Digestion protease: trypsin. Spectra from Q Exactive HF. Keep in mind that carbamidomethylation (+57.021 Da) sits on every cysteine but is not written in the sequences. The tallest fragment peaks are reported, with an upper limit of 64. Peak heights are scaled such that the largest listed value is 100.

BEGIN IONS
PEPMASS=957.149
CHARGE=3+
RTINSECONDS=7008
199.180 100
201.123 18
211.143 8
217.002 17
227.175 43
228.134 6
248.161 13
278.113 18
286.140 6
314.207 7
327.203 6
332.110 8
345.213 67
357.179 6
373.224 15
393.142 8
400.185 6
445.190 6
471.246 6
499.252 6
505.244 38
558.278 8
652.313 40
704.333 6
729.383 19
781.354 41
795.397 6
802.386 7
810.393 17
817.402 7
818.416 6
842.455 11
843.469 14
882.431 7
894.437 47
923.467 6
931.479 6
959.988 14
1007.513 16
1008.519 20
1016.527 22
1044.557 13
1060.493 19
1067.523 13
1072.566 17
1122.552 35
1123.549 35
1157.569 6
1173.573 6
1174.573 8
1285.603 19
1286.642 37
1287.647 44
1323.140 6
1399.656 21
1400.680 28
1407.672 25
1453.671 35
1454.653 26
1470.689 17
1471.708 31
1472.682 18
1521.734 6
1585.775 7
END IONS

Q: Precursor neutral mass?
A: The expression (m/z − 1.00728) × 3 evaluates to 2868.425 Da.

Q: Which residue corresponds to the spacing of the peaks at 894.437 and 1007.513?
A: For a gap of 113.076, the match is leucine or isoleucine (L/I), with residue mass 113.084.

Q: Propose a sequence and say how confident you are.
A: IISEDPFKINEIANYDIIEFCPTK
Estimated confidence: 99%
Also possible: none

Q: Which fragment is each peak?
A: {"a2": 199.180, "int IS": 201.123, "b2": 227.175, "int IN": 228.134, "y2": 248.161, "int NY": 278.113, "b3": 314.207, "y3-H2O": 327.203, "int SED": 332.110, "y3": 345.213, "int INE": 357.179, "int PFK": 373.224, "int NYD": 393.142, "int ISED": 445.190, "int DIIE": 471.246, "y4": 505.244, "b5": 558.278, "y5": 652.313, "y6": 781.354, "b7": 802.386, "y7": 894.437, "y8": 1007.513, "y8 13C": 1008.519, "y9": 1122.552, "y9 13C": 1123.549, "b20-NH3 2+": 1174.573, "y10": 1285.603, "b11": 1286.642, "b11 13C": 1287.647, "y11": 1399.656, "y12-NH3": 1453.671, "y12": 1470.689}

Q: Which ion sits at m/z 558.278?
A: The identity of the m/z 558.278 peak is b5: the first 5 residues (IISED), charge 1+.

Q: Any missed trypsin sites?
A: missed=1; after K8.

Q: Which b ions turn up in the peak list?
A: b2, b3, b5, b7 and b11.